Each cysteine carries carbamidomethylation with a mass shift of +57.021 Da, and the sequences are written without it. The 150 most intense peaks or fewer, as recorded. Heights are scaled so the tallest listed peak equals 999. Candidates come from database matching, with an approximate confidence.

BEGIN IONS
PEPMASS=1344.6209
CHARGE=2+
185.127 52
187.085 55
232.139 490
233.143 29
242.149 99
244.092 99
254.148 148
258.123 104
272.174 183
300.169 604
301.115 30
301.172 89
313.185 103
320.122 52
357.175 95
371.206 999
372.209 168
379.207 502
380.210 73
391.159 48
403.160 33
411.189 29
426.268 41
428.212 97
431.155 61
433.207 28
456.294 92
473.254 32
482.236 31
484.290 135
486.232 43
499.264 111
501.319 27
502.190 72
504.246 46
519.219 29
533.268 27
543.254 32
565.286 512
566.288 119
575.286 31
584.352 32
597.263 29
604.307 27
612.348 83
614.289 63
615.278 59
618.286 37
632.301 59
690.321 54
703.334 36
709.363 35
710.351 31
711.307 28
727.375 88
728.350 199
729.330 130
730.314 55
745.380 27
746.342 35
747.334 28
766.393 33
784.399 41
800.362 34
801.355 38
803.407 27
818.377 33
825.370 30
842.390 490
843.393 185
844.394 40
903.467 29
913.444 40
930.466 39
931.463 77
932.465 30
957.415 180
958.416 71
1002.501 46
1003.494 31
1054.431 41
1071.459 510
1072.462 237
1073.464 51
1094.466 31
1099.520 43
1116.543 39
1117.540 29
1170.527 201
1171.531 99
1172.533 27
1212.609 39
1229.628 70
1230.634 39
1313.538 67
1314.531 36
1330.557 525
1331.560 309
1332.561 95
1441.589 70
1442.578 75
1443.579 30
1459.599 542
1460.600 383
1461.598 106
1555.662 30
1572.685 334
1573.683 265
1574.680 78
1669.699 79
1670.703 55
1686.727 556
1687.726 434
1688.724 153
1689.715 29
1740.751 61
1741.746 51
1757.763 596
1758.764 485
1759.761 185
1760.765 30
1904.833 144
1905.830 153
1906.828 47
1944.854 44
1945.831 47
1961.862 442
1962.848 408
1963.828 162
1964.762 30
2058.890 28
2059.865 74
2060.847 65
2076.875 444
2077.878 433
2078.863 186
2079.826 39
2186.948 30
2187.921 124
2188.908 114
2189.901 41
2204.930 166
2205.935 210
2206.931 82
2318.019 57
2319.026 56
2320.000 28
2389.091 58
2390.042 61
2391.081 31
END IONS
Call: LWALQDGFANLECVNDNYWFGR - 99%
Chemical formula: C123H170N32O35S; Calculated mass: 2687.2227 Da; Bond coverage: 19 of 21; Neutral mass: 2687.227 Da; Residues whose order the peaks leave open: L1-W2, G21-R22
Fragment matches: [(232.14, "y2"), (379.21, "y3"), (565.29, "y4"), (728.35, "y5"), (842.39, "y6"), (957.42, "y7"), (1071.46, "y8"), (1170.53, "y9"), (1330.56, "y10"), (1459.60, "y11"), (1572.69, "y12"), (1686.73, "y13"), (1757.76, "y14"), (1904.83, "y15"), (1961.86, "y16"), (2076.88, "y17"), (2204.93, "y18"), (2318.02, "y19"), (300.17, "b2"), (371.21, "b3"), (484.29, "b4"), (612.35, "b5"), (727.38, "b6"), (784.40, "b7"), (931.46, "b8"), (1002.50, "b9"), (1116.54, "b10"), (1229.63, "b11"), (825.37, "y6-NH3"), (1054.43, "y8-NH3"), (1313.54, "y10-NH3"), (1441.59, "y11-H2O"), (1442.58, "y11-NH3"), (1555.66, "y12-NH3"), (1669.70, "y13-NH3"), (1740.75, "y14-NH3"), (2059.87, "y17-NH3"), (2187.92, "y18-NH3"), (1094.47, "y18-NH3++"), (709.36, "b6-H2O"), (710.35, "b6-NH3"), (913.44, "b8-H2O"), (1099.52, "b10-NH3"), (1212.61, "b11-NH3"), (272.17, "a2"), (456.29, "a4"), (584.35, "a5"), (903.47, "a8"), (185.13, "int(AL)"), (242.15, "int(LQ)"), (244.09, "int(QD)"), (258.12, "int(WA)"), (301.12, "int(QDG)"), (313.19, "int(ALQ)"), (320.12, "int(DGF)"), (357.18, "int(LQD)"), (391.16, "int(DGFA)"), (403.16, "int(LEC)"), (428.21, "int(ALQD)"), (499.26, "int(WALQ)"), (233.14, "y2 isotope"), (301.17, "b2 isotope"), (372.21, "b3 isotope"), (380.21, "y3 isotope"), (566.29, "y4 isotope"), (843.39, "y6 isotope"), (844.39, "y6 2nd isotope"), (932.47, "b8 isotope"), (958.42, "y7 isotope"), (1003.49, "b9 isotope"), (1072.46, "y8 isotope"), (1073.46, "y8 2nd isotope"), (1117.54, "b10 isotope"), (1171.53, "y9 isotope"), (1172.53, "y9 2nd isotope"), (1230.63, "b11 isotope"), (1314.53, "y10-NH3 isotope"), (1331.56, "y10 isotope"), (1332.56, "y10 2nd isotope"), (1443.58, "y11-NH3 isotope"), (1460.60, "y11 isotope"), (1461.60, "y11 2nd isotope"), (1573.68, "y12 isotope"), (1574.68, "y12 2nd isotope"), (1670.70, "y13-NH3 isotope"), (1687.73, "y13 isotope"), (1688.72, "y13 2nd isotope"), (1689.72, "y13 3rd isotope"), (1741.75, "y14-NH3 isotope"), (1758.76, "y14 isotope"), (1759.76, "y14 2nd isotope"), (1760.77, "y14 3rd isotope"), (1905.83, "y15 isotope"), (1906.83, "y15 2nd isotope"), (1962.85, "y16 isotope"), (1963.83, "y16 2nd isotope"), (2060.85, "y17-NH3 isotope"), (2077.88, "y17 isotope"), (2078.86, "y17 2nd isotope"), (2188.91, "y18-NH3 isotope"), (2189.90, "y18-NH3 2nd isotope"), (2205.94, "y18 isotope"), (2206.93, "y18 2nd isotope"), (2319.03, "y19 isotope"), (2320.00, "y19 2nd isotope")]

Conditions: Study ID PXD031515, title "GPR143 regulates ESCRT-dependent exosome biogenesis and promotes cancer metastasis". Taxon: Homo sapiens. Note that the instrument was Q Exactive.